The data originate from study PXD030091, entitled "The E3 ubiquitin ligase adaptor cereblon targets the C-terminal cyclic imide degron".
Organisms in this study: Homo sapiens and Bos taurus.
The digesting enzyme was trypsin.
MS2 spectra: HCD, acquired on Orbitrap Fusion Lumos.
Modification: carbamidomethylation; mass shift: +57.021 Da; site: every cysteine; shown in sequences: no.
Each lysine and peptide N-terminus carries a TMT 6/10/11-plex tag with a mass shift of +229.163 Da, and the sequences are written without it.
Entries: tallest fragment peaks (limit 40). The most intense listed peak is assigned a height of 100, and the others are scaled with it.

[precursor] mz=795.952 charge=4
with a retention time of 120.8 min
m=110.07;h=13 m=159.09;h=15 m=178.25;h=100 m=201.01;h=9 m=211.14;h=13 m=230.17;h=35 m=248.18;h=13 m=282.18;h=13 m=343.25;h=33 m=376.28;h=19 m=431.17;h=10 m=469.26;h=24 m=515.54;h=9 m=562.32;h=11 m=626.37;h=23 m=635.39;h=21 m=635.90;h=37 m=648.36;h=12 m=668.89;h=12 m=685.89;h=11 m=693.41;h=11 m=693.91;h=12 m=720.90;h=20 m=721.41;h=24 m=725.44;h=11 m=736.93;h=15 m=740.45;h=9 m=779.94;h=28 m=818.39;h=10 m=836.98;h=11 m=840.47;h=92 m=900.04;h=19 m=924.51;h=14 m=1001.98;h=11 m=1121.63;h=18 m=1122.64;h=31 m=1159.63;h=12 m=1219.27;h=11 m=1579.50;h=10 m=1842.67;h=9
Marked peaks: y1 +K 376.28; y10^2 635.39; y13^2 +SSD 779.94; y20^2 1122.64; b1 +I 343.25; b4 +PAD 626.37; b5 +V 725.44; b6 +D 840.47; b9 +PLA 1121.63; int PLA 282.18; cleaved tag 230.17
Leading candidate: IPADVDPLAITSSLSSDGVLTVNGPRK, probability 0.90
Modifications: only the fixed ones | Molecular formula: C134[13C]8H240N34[15N]2O45 | Theoretical neutral mass: 3179.7807 Da | Matched intensity: 40% | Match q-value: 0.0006 | Protein match: Alpha-crystallin B chain (CRYAB, P02510) | Protein's organism: Bos taurus | Neutral mass: 3179.779 Da